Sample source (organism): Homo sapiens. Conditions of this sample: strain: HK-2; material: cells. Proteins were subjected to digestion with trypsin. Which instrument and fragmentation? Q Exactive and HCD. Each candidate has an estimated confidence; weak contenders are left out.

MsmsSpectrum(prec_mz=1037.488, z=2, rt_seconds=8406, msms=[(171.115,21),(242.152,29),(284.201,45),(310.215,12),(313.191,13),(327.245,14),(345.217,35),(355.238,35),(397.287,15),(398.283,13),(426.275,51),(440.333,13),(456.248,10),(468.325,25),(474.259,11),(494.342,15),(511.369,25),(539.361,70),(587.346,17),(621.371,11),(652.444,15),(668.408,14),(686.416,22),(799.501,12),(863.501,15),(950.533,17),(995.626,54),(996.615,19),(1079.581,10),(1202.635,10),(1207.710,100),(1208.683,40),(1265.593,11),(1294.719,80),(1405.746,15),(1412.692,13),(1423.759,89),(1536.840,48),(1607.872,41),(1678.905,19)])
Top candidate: NPYTWFTMEALEETWR
Confidence in the match: 55%
Not ruled out: something else 45%
Precursor neutral mass: 2072.961 Da
Peak identities:
1265.593 y10